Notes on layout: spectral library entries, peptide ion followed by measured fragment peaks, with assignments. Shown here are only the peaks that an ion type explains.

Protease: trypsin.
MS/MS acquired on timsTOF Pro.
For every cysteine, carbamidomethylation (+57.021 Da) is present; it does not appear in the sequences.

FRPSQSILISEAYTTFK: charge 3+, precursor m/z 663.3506
287.15[69] [b2-NH3];
304.18[62] [b2];
377.22[102] [y3-H2O];
443.24[90] [internal LISE];
488.26[96] [b4];
588.32[183] [a5];
616.32[269] [b5];
659.34[362] [y5];
675.35[277] [a6];
685.34[516] [b6-H2O];
703.35[560] [b6];
730.37[496] [y6];
788.44[392] [a7];
816.43[760] [b7];
901.52[202] [a8];
928.44[155] [y8-H2O];
929.51[846] [b8];
946.45[999] [y8];
1042.59[65] [b9];
1059.53[366] [y9];
1154.61[66] [y10-H2O];
1172.61[189] [y10]
Match probability: 99%

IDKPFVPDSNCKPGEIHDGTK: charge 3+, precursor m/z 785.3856
244.13[19] [internal DK];
305.18[25] [y3];
357.21[20] [b3];
472.29[18] [internal KPFV];
557.26[12] [y5];
574.19[17] [internal PDSNC];
670.35[25] [y6];
700.40[63] [b6];
702.28[47] [internal PDSNCK];
912.49[27] [b8];
935.46[22] [y9-H2O];
953.47[174] [y9];
1045.49[15] [b19-NH3 2+];
1113.56[10] [b10];
1401.68[21] [b12];
1442.66[56] [y13];
1636.73[37] [y15-H2O];
1654.74[331] [y15];
1753.81[45] [y16];
1900.88[72] [y17];
1979.91[25] [y18-H2O];
1997.93[655] [y18];
2126.03[167] [y19];
2354.14[999] [precursor]
Match probability: 99%

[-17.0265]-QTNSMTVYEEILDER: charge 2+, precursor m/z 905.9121
396.15[274] [b4-H2O];
419.18[207] [y3];
527.19[402] [b5-H2O];
532.27[125] [y4];
628.24[999] [b6-H2O];
629.23[262] [b6-NH3];
645.35[251] [y5];
646.25[280] [b6];
690.33[120] [y11-H2O 2+];
727.31[455] [b7-H2O];
774.40[150] [y6];
903.44[117] [y7];
1066.51[544] [y8];
1165.57[387] [y9];
1266.61[285] [y10]
Match probability: 99%

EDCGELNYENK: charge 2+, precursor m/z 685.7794
261.15[103] [y2];
276.06[78] [internal DC];
347.10[174] [internal CGE];
372.19[71] [y3-H2O];
387.09[428] [b3-H2O];
390.19[191] [y3];
405.11[70] [b3];
444.12[244] [b4-H2O];
460.18[54] [internal CGEL];
462.12[72] [b4];
553.26[571] [y4];
573.16[301] [b5-H2O];
591.17[110] [b5];
650.27[206] [y5-NH3];
667.30[827] [y5];
677.27[134] [precursor-NH3 2+];
704.25[65] [b6];
762.37[106] [y6-H2O];
780.38[999] [y6];
818.30[47] [b7];
891.41[50] [y7-H2O];
909.43[373] [y7];
948.43[270] [y8-H2O];
963.34[102] [b8-H2O];
966.45[930] [y8];
1108.46[56] [y9-H2O];
1126.48[501] [y9];
1241.49[37] [y10]
Match probability: 99%